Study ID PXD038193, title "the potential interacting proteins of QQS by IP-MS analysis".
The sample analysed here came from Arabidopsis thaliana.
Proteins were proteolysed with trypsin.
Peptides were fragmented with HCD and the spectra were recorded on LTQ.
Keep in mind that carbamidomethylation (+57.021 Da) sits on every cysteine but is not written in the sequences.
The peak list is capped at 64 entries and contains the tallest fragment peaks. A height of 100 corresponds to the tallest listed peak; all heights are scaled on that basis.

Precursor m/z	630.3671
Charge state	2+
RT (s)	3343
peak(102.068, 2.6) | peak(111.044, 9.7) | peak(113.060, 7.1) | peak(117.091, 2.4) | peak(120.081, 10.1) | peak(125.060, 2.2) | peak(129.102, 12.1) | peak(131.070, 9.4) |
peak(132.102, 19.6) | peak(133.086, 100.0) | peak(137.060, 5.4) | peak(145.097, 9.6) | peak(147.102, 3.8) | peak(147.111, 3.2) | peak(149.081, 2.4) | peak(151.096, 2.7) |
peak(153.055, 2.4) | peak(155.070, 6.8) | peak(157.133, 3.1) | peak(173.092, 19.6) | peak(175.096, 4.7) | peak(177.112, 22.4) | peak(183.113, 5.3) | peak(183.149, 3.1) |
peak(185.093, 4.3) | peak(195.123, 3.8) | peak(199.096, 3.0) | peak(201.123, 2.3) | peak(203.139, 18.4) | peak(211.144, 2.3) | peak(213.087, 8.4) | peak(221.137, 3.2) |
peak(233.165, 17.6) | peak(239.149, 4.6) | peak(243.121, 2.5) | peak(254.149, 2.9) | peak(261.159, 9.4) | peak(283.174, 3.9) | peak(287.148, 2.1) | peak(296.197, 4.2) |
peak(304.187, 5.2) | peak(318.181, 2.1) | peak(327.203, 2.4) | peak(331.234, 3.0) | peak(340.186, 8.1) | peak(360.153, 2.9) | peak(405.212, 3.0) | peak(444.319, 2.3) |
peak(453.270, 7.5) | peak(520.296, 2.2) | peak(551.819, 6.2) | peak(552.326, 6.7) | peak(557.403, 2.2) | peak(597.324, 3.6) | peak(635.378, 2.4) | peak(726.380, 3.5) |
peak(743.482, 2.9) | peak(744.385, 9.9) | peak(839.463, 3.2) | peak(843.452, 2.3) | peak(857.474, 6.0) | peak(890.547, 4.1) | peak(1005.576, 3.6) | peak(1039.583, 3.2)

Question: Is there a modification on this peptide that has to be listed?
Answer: None.

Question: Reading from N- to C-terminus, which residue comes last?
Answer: Residue: leucine or isoleucine (L/I).

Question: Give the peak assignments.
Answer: 120.081 -> imm F | 132.102 -> y1 | 203.139 -> y2 | 233.165 -> a2 | 261.159 -> b2 | 304.187 -> y3 | 318.181 -> b3 | 340.186 -> internal PIE | 405.212 -> b4 | 453.270 -> internal PIEI | 726.380 -> b7-H2O | 744.385 -> b7 | 839.463 -> b8-H2O | 857.474 -> b8 | 1039.583 -> b10-H2O

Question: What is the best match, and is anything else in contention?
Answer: LFGSPIEIVTAL - 0.99

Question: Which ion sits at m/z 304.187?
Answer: You are looking at y3 at m/z 304.187, which corresponds to the last 3 residues (TAL), charge 1+.

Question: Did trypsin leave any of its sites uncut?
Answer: It has none.

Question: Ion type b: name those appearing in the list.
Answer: b2, b3, b4, b7 and b8.

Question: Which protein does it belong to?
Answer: Jacalin-related lectin 35 (JAL35, O04309), residues 84 to 95 (shared; other genes: 6).